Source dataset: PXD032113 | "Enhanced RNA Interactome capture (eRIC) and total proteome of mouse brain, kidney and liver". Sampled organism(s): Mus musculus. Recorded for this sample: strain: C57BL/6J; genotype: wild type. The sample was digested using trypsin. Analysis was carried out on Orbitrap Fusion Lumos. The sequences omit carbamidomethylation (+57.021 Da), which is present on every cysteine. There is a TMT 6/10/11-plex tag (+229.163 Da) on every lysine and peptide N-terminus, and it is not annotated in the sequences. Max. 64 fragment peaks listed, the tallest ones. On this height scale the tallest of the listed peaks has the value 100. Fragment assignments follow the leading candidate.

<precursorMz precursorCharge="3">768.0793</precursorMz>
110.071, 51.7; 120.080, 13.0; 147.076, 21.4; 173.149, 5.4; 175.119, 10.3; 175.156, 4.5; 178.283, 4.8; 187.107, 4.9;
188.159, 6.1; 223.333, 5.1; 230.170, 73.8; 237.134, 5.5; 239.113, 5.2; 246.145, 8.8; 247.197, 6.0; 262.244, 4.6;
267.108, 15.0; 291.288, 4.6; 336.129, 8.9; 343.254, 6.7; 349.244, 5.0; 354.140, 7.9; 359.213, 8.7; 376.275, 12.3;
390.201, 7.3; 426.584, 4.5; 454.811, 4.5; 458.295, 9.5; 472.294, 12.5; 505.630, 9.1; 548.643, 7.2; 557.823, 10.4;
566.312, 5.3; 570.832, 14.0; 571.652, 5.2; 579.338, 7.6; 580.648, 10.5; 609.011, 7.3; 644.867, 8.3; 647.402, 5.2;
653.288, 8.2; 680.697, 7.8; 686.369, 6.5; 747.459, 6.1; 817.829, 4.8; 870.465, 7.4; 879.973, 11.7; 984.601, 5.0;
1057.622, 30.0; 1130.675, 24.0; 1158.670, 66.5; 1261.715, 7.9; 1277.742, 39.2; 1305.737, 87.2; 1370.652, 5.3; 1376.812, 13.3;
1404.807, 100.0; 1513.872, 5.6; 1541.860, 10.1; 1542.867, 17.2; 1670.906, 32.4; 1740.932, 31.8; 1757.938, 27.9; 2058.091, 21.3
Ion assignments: 110.071 = H immonium | 120.080 = F immonium | 147.076 = y1 | 230.170 = cleaved tag | 237.134 = internal VH | 239.113 = internal HE-CO | 246.145 = y2 | 267.108 = internal HE | 336.129 = internal HES-H2O | 354.140 = internal HES | 390.201 = b1 | 472.294 = b4++ | 570.832 = b6-H2O++ | 747.459 = b2 | 870.465 = b11-H2O++ | 1057.622 = b5 | 1130.675 = a6 | 1158.670 = b6 | 1277.742 = a7 | 1305.737 = b7 | 1376.812 = a8 | 1404.807 = b8 | 1513.872 = a9 | 1541.860 = b9 | 1542.867 = b9 iso1 | 1670.906 = b10 | 1757.938 = b11
Best match: CKPVNTFVHESLADVQ, 99%
Calculated mass: 2301.2193 Da | Precursor mass error: -1.4 ppm | Source protein: Ribonuclease pancreatic (RNASE1, P61823) | Residues: 66-81 | Termini: one end was not made by the enzyme